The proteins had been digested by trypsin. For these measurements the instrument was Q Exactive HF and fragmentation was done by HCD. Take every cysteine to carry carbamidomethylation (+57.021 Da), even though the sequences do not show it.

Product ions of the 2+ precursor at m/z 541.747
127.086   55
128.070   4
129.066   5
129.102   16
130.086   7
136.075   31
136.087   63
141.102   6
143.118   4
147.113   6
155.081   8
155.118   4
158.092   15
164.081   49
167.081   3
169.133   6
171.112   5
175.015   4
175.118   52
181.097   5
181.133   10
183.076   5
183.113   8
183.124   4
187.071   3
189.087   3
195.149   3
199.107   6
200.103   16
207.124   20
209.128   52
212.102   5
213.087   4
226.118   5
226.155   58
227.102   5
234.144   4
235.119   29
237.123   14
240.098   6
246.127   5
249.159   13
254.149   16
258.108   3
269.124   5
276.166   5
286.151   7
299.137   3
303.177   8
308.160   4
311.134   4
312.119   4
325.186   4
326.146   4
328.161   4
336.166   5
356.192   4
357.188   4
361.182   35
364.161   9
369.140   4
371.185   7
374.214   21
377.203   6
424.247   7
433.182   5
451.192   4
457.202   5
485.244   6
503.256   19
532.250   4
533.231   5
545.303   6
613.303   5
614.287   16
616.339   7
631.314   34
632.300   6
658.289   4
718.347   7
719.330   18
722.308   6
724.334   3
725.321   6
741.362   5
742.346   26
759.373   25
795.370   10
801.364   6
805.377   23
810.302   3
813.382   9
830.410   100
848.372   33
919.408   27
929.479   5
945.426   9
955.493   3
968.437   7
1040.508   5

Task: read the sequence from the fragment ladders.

Charge 2+ and m/z 541.747 put the neutral mass of the precursor at 1081.479 Da.

Start at 19.018 (water plus a proton) and follow the y series from the C-terminus:
y1 175.118: +156.100 = R
y? 361.182: +186.064 = a gap that may be W, or A + D, or E + G (this step gives no order)
y? 533.231: +172.049 = a gap that may be D + G (this step gives no order)
y? 632.300: +99.069 = V
y? 719.330: +87.030 = S
y? 848.372: +129.042 = E
y? 919.408: +71.036 = A
Final y -> MH+: 163.08 = possibly Y

The b series goes from the N-terminus, and its starting value is a proton (1.007):
b1 164.081: +163.074 = possibly Y
b2 235.119: +71.038 = A
b3 364.161: +129.042 = E
b4 451.192: +87.031 = S
b? 722.308: +271.116 = a gap that may be D + R (this step gives no order)
Between the last b ion and the whole peptide (MH+ - H2O): 342.17 = a gap that may be R + W (this step gives no order)

Together the steps give <163.074>AESV<172.049><186.064>R, with each open stretch written as its mass.

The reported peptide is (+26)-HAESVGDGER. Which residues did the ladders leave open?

Gap 163.074 -> (+26)-H (163.075)
Gap 172.049 -> GD (172.048)
Gap 186.064 -> GE (186.064)
Its calculated mass is 1081.479 Da, and the precursor gives 1081.479.

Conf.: very likely, 90%
Assigned peaks: 136.087 -> a(1), 158.092 -> y(1)-NH3, 164.081 -> b(1), 175.118 -> y(1), 207.124 -> a(2), 235.119 -> b(2), 286.151 -> y(2)-H2O, 336.166 -> a(3), 361.182 -> y(3), 364.161 -> b(3), 433.182 -> b(4)-H2O, 451.192 -> b(4), 532.250 -> b(5)-H2O, 533.231 -> y(5), 614.287 -> y(6)-H2O, 632.300 -> y(6), 719.330 -> y(7), 722.308 -> b(7), 848.372 -> y(8), 919.408 -> y(9)